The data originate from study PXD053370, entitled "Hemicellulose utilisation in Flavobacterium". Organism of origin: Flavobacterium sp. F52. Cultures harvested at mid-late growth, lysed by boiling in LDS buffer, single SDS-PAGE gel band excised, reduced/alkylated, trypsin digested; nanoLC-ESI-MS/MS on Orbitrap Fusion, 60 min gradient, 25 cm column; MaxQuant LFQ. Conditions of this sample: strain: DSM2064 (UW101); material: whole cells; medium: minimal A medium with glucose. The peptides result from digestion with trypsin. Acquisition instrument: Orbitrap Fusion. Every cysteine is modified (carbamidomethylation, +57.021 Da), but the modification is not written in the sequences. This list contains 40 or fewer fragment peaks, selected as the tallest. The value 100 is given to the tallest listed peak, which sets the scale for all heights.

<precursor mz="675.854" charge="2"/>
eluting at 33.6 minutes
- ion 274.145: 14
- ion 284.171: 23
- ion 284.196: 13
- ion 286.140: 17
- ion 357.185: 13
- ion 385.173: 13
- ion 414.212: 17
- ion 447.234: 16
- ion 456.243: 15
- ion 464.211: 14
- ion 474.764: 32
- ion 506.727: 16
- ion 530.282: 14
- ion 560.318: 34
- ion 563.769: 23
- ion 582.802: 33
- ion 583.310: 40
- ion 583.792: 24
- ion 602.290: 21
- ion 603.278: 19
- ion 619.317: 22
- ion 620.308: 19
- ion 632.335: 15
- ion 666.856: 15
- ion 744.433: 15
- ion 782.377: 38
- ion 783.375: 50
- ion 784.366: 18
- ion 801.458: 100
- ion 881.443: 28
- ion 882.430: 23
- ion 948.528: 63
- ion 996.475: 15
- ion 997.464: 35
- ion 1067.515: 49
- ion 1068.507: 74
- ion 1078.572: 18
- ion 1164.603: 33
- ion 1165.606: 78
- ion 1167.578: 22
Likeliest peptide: SVSEFGALLYHK - 99%
Mods: none; Calculated mass: 1349.6980 Da; Bonds covered: 8 of 11; Measured neutral mass: 1349.693 Da; Order taken from the database: S3-E4, A7-L8, H11-K12
Fragment matches: 284.171 = y2 | 385.173 = b4-H2O | 414.212 = internal LYH | 447.234 = y3 | 474.764 = y8^2+ | 530.282 = y9-H2O^2+ | 560.318 = y4 | 582.802 = y10^2+ | 632.335 = y11^2+ | 666.856 = p-H2O^2+ | 744.433 = y6 | 801.458 = y7 | 948.528 = y8 | 1164.603 = y10